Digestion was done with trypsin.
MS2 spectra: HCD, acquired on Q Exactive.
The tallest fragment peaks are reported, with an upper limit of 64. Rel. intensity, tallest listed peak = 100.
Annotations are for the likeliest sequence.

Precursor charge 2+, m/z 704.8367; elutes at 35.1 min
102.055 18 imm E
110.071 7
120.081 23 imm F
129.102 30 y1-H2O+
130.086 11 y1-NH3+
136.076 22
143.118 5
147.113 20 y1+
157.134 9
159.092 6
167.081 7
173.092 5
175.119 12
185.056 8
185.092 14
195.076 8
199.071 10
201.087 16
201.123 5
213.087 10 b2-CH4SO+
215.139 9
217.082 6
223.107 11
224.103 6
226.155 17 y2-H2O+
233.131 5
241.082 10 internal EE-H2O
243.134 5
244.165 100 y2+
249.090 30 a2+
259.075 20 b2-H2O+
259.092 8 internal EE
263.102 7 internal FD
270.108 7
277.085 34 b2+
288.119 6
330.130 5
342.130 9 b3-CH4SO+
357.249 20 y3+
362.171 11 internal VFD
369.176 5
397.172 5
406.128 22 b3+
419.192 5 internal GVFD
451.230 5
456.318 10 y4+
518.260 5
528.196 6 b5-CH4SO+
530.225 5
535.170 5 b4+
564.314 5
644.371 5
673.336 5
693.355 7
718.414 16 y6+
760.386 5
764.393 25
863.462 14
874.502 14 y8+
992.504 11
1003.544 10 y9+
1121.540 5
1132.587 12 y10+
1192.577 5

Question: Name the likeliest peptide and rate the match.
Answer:
#1 M(+15.99)EEEGVFDVLPK	firm

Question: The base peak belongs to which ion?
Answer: m/z 244.165 corresponds to y2+, i.e. the last 2 residues (PK), charge 1+.